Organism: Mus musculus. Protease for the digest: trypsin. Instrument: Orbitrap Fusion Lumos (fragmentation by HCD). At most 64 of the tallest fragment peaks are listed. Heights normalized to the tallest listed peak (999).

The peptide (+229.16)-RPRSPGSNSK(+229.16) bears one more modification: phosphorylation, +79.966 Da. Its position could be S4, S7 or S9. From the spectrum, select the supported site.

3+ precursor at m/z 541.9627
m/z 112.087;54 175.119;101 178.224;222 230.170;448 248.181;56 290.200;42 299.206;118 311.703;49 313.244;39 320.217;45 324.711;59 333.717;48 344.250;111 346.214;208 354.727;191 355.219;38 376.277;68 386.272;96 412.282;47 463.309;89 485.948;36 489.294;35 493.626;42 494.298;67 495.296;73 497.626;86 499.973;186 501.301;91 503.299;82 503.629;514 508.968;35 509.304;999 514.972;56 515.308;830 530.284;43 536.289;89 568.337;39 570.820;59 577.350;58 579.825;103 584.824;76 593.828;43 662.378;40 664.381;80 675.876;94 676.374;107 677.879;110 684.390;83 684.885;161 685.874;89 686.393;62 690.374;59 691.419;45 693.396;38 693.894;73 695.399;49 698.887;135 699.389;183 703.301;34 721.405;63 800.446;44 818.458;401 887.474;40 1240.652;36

The location is S4: (+229.16)-RPRS(+79.97)PGSNSK(+229.16). S4 accounts for y4 at 664.381, y5 at 721.405 and y6 at 818.458, which S7 cannot do. The evidence from y2 at 463.309, y4 at 664.381 and y6 at 818.458 fits S4 and not S9.

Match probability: 0.99
Peak labels:
m/z 112.087: imm R-NH3
m/z 230.170: whole tag
m/z 311.703: b3-NH3 2+
m/z 320.217: b3 2+
m/z 354.727: b4-H3PO4 2+
m/z 376.277: y1
m/z 386.272: b1
m/z 463.309: y2
m/z 509.304: parent-H3PO4 3+
m/z 536.289: parent-NH3 3+
m/z 570.820: y9-H3PO4 2+
m/z 577.350: y3
m/z 664.381: y4
m/z 721.405: y5
m/z 800.446: y6-H2O
m/z 818.458: y6
m/z 887.474: y7-H3PO4